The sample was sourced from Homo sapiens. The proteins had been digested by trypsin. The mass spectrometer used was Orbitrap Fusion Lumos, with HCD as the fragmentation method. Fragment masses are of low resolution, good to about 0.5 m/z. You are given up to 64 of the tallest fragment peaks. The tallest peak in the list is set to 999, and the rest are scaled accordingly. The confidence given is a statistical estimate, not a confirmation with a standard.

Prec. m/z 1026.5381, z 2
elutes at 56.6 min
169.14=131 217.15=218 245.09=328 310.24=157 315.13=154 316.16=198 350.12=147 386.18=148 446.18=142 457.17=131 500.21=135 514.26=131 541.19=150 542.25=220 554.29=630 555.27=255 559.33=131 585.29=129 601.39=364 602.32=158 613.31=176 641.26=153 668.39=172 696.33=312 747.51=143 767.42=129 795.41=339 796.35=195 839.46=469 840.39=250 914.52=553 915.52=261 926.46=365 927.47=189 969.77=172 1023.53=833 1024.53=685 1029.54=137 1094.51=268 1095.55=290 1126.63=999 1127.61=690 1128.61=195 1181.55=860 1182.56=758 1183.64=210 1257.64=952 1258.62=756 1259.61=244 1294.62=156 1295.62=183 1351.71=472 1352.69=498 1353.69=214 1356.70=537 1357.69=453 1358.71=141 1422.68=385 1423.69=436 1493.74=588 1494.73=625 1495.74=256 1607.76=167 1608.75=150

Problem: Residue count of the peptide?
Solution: Residues: 18.

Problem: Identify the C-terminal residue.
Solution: Arginine [R].

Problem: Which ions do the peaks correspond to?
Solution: y5 (601.39); y8 (914.52); y9 (1029.54); y10 (1126.63); y11 (1257.64); y12 (1356.70); y13 (1493.74); y13^2 (747.51); b4 (446.18); b5 (559.33); b6 (696.33); b7 (795.41); b8 (926.46); b9 (1023.53); b15^2 (839.46); y2-NH3 (245.09); b5-H2O (541.19); b5-NH3 (542.25); a6 (668.39); a7 (767.42); y5+i (602.32); b7+i (796.35); y8+i (915.52); b8+i (927.47); b9+i (1024.53); y10+i (1127.61); y11+i (1258.62); y12+i (1357.69); y13+i (1494.73)

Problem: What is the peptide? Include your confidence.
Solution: DKTTIHVMPDTPDILLSR
Estimated probability: 0.90

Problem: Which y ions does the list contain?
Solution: y5, y8, y9, y10, y11, y12 and y13.